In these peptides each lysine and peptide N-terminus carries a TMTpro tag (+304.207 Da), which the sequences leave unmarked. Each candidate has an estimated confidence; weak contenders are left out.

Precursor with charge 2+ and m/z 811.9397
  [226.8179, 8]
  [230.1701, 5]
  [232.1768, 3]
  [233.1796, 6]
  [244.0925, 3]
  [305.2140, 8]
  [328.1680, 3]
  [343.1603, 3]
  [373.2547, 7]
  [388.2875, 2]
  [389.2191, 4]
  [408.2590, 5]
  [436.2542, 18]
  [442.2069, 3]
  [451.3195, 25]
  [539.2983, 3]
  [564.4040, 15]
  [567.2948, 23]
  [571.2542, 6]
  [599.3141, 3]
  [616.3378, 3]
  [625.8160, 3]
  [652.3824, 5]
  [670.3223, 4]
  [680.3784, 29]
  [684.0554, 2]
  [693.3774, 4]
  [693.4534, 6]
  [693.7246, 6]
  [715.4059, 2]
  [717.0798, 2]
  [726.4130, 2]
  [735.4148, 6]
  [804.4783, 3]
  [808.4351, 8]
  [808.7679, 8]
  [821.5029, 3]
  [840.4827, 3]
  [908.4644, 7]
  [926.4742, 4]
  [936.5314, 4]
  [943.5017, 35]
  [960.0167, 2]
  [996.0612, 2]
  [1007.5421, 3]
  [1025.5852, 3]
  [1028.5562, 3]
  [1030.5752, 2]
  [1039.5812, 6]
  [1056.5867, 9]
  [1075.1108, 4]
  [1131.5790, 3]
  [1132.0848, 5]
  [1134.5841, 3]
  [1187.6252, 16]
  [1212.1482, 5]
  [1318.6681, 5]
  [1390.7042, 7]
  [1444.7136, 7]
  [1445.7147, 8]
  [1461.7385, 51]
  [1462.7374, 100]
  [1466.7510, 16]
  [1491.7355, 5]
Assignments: 305.2140: cleaved tag; 328.1680: PMV internal; 343.1603: VNE internal; 373.2547: y3; 408.2590: a1; 436.2542: b1; 539.2983: a2; 567.2948: b2; 571.2542: PMVNE internal; 599.3141: y5-17; 616.3378: y5; 652.3824: a3; 670.3223: PMVNEV internal; 680.3784: b3; 715.4059: y6; 908.4644: b5; 926.4742: y8-17; 943.5017: y8; 1007.5421: b6; 1056.5867: y9; 1187.6252: y10
Proposed sequence: MMIPMVNEVVR
Estimated probability: 99%
Calculated monoisotopic mass: 1621.8679 Da
Cleavages seen: 6 of 10
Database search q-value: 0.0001
Order taken from the database: P4-M5, N7-E8, V9-R11

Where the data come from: Digest: trypsin. Instrument for these spectra: Orbitrap Fusion Lumos.